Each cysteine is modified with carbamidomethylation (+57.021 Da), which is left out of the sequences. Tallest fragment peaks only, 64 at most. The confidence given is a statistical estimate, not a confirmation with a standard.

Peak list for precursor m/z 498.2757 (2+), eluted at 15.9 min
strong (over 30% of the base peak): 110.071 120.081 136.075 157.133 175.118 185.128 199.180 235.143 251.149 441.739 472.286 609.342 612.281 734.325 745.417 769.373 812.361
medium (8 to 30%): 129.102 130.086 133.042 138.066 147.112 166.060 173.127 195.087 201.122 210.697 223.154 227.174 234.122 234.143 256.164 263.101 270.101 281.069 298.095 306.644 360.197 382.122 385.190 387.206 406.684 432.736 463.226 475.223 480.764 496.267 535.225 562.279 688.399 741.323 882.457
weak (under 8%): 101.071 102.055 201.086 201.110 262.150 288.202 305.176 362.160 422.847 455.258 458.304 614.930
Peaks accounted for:
175.118	y1 +R
262.150	y2 +S
472.286	y4 +PL
609.342	y5 +H
305.176	y5++
769.373	y6 +C
385.190	y6++
882.457	y7 +L
227.174	b2 +IL
387.206	b3 +C
455.258	y4-NH3
199.180	a2
110.071	immonium H
133.042	immonium C(cam)
Best hit: ILCHPLSR (confidence 90%) / ILCHPISR (confidence 5%)
Leucine and isoleucine cannot be told apart here.
PTMs: only the fixed ones
Chemical formula: C43H74N14O11S
Calculated mass: 994.5382 Da
Error: -1.4 ppm
Bond coverage: 6 of 7

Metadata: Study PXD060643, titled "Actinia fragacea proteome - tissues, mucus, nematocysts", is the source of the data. Derived from Actinia fragacea. The sample: extract: SDT buffer protein extract, trypsin digest. Enzyme used for proteolysis: trypsin. Analysis was carried out on Q Exactive HF.